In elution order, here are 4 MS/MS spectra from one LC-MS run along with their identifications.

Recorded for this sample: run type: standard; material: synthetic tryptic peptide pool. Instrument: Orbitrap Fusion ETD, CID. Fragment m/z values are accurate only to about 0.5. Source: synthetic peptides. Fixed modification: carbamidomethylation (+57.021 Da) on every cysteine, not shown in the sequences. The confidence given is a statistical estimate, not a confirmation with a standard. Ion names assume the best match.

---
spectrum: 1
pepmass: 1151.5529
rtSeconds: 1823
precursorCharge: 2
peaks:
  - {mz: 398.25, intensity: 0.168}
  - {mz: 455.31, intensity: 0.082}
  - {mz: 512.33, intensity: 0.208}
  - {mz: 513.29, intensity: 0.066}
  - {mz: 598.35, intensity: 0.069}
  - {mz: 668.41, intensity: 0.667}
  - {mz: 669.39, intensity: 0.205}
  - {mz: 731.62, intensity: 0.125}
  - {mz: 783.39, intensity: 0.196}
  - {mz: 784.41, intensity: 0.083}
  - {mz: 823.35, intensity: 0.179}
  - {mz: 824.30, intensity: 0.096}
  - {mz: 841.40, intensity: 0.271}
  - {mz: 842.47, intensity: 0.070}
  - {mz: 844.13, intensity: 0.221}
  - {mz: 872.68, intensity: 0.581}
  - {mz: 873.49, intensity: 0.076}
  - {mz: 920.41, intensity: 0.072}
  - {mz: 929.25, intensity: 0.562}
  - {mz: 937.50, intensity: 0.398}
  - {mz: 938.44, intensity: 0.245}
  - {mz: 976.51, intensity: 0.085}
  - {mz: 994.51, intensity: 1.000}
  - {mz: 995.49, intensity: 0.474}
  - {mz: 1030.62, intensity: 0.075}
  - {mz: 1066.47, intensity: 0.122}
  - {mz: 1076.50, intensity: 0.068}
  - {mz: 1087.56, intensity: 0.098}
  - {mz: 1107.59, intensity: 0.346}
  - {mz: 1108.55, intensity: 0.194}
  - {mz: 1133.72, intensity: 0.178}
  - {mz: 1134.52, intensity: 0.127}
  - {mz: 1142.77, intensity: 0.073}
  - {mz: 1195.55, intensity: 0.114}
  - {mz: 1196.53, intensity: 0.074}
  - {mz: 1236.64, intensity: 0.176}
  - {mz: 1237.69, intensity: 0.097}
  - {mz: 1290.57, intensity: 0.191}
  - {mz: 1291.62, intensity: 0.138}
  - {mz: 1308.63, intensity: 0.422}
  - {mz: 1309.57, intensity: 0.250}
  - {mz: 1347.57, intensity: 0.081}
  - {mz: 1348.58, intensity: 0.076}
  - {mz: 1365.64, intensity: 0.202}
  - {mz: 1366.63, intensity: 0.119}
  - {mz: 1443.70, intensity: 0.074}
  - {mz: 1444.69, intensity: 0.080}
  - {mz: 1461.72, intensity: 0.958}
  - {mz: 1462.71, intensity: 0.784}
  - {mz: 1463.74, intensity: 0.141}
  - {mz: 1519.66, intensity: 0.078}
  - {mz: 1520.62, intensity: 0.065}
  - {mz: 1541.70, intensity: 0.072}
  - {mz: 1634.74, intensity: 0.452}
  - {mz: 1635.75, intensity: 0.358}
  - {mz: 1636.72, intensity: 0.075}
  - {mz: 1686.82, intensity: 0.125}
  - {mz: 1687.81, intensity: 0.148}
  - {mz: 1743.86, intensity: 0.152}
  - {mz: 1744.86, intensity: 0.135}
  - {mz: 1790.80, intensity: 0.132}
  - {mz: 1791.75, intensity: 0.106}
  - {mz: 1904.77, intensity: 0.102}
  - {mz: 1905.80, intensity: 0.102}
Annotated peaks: y4 at 398.25; y5 at 455.31; y6 at 512.33; y8 at 668.41; y9 at 783.39; y11 at 937.50; y12 at 994.51; y13 at 1107.59; y14 at 1236.64; y16 at 1461.72; y16++ at 731.62; y18 at 1686.82; y18++ at 844.13; y19 at 1743.86; y19++ at 872.68; y20++ at 929.25; b9 at 841.40; b10 at 938.44; b11 at 1066.47; b12 at 1195.55; b13 at 1308.63; b14 at 1365.64; b16 at 1519.66; b17 at 1634.74; b19 at 1790.80; b21 at 1904.77; y12-H2O at 976.51; y16-H2O at 1443.70; b7-H2O at 598.35; b9-H2O at 823.35; b13-H2O at 1290.57; b14-H2O or y15-NH3 at 1347.57; precursor-H2O++ at 1142.77; y6 isotope at 513.29; y8 isotope at 669.39; y9 isotope at 784.41; b9 isotope at 842.47; y12 isotope at 995.49; y13 isotope at 1108.55; b12 isotope at 1196.53; y14 isotope at 1237.69; b13 isotope at 1309.57; b14 isotope at 1366.63; b16 isotope at 1520.62; b17 isotope at 1635.75; y18 isotope at 1687.81; y19 isotope at 1744.86; b19 isotope at 1791.75; b21 isotope at 1905.80
Peptide: GGESDLGPQPQELGPGDGVGGPPGK - confident

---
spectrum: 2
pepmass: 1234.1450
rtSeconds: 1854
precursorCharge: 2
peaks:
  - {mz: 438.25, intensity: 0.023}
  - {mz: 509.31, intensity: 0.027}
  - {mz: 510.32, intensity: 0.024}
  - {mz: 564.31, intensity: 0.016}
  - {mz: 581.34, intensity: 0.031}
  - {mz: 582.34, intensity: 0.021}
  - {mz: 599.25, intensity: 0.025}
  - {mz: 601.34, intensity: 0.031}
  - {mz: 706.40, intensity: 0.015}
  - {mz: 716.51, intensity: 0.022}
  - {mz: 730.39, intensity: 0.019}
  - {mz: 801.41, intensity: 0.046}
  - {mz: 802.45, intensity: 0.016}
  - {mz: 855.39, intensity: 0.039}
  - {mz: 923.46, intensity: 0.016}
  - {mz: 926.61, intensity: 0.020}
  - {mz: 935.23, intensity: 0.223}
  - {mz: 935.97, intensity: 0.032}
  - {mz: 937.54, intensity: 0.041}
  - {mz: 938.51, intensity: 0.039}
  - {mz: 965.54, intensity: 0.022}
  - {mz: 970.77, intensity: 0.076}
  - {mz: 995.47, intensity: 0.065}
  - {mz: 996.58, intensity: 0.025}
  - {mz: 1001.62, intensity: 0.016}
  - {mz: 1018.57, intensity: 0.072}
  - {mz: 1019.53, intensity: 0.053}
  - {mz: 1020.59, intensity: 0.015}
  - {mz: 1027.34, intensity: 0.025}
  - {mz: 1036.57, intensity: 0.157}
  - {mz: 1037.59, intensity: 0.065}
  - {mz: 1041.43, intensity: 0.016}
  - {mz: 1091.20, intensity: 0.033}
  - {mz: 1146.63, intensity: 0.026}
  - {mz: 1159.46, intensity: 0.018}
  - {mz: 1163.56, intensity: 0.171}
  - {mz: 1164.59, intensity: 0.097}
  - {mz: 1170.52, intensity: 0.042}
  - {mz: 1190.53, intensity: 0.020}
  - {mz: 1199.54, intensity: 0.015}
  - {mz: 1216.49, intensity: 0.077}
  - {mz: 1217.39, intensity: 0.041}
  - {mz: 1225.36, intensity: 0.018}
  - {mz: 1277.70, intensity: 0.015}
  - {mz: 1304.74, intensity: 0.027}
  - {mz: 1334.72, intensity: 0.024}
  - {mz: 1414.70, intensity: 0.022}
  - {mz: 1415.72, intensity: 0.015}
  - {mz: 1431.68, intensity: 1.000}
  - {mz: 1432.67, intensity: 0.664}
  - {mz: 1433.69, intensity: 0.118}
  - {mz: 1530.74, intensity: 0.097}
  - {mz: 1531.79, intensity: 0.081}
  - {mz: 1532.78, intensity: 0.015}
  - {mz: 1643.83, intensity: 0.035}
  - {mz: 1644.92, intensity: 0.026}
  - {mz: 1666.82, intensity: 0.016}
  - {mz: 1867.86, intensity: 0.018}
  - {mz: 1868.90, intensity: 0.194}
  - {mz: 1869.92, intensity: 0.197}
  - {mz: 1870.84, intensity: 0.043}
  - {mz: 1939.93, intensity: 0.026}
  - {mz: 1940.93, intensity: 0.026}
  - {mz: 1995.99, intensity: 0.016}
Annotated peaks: y5 at 601.34; y6 at 730.39; y7 at 801.41; y9 at 995.47; y11 at 1163.56; y13 at 1334.72; y14 at 1431.68; y14++ at 716.51; y15 at 1530.74; y16 at 1643.83; y18 at 1868.90; y18++ at 935.23; y19 at 1939.93; y19++ at 970.77; y22++ at 1091.20; b7 at 599.25; b10 at 937.54; b11 at 1036.57; b13 at 1190.53; b14 at 1304.74; b18 at 1666.82; y14-NH3 at 1414.70; b7-H2O at 581.34; b11-H2O at 1018.57; y7 isotope at 802.45; y9 isotope at 996.58; b11 isotope at 1037.59; y11 isotope at 1164.59; y14-NH3 isotope at 1415.72; y14 isotope at 1432.67; y15 isotope at 1531.79; y16 isotope at 1644.92; y18 isotope at 1869.92; y19 isotope at 1940.93
Peptide: ASQGALAPQLVPGNPAGHAEQVQAR - confident

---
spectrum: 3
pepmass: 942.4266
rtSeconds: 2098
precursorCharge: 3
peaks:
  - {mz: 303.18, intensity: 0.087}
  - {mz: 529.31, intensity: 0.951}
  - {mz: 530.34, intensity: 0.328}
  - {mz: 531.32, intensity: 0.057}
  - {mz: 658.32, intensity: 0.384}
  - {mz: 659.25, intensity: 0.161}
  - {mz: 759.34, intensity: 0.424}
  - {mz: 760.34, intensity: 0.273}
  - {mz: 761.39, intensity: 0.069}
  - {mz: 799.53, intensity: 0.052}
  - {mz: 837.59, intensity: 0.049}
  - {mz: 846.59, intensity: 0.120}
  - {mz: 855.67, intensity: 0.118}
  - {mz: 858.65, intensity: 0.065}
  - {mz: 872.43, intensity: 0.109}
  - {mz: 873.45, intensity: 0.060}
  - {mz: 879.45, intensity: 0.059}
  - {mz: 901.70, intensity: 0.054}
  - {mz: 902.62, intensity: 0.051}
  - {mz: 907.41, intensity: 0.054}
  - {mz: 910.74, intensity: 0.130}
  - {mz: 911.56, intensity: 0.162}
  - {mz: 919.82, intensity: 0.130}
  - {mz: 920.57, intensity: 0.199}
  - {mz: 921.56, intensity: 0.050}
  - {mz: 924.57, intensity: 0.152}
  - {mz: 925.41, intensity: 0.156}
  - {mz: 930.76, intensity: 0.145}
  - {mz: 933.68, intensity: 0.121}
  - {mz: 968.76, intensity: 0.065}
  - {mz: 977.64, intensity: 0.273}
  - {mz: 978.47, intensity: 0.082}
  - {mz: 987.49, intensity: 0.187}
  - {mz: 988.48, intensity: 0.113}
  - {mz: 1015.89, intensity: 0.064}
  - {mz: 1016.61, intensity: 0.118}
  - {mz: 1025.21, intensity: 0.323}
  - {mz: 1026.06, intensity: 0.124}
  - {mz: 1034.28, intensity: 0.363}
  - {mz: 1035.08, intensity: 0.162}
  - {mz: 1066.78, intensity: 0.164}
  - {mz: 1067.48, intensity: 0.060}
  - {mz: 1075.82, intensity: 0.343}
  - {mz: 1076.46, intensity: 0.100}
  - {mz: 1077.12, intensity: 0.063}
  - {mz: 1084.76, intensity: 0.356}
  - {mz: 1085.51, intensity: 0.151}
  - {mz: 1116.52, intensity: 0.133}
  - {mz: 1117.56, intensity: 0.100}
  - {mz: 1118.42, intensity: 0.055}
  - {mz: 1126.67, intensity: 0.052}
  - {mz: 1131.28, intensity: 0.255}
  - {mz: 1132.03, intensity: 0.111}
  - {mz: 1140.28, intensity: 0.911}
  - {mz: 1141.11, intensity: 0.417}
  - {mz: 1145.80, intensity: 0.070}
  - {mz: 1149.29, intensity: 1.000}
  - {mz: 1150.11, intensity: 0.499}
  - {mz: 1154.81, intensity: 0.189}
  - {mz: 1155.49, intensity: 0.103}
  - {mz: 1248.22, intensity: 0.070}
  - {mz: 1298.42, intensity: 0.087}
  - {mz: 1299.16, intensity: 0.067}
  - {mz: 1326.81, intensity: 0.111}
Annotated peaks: y2 at 303.18; y4 at 529.31; y5 at 658.32; y6 at 759.34; y7 at 872.43; y8 at 987.49; y9 at 1116.52; y18++ at 1075.82; y20++ at 1154.81; y23++ at 1298.42; b16++ at 855.67; b17++ at 919.82; b18++ at 977.64; b19++ at 1034.28; b20++ at 1084.76; b21++ at 1149.29; b16-H2O++ at 846.59; b19-H2O++ at 1025.21; b21-H2O++ at 1140.28; y4 isotope at 530.34; y5 isotope at 659.25; y7 isotope at 873.45; y8 isotope at 988.48; y9 isotope at 1117.56
Peptide: TETSVGTYESHSTSELEDLTEPEQR - fairly confident

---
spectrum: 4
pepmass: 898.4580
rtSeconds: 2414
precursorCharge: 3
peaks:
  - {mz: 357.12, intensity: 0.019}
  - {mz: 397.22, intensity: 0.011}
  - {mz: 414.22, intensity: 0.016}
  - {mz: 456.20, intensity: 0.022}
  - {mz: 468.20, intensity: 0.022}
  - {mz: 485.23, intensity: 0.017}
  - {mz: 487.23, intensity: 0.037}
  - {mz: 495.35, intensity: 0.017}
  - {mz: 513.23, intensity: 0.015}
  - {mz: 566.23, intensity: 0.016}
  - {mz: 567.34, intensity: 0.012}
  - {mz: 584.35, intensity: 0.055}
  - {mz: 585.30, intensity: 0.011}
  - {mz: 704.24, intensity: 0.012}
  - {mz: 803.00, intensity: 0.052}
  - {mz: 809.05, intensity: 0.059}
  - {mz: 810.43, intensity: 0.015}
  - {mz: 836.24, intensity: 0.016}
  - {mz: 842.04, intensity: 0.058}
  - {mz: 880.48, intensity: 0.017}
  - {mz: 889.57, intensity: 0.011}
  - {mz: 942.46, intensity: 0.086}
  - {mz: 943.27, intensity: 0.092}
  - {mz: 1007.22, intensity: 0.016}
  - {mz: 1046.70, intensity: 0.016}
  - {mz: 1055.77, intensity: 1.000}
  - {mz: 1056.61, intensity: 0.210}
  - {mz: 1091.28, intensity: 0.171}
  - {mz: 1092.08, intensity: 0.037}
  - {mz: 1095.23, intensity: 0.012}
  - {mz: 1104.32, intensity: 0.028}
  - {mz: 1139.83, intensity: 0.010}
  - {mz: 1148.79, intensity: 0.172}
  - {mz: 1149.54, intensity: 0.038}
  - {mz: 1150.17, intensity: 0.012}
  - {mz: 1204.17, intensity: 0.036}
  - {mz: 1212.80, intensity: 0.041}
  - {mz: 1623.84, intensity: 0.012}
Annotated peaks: y4 at 487.23; y17++ at 942.46; y19++ at 1055.77; y20++ at 1091.28; y21++ at 1148.79; y22++ at 1212.80; y22+++ at 809.05; y23+++ at 842.04; b6 at 584.35; b21++ at 1104.32; b6 isotope at 585.30
Peptide: VAVQDAPEPPAFTQAAYHLTVPENK - fairly confident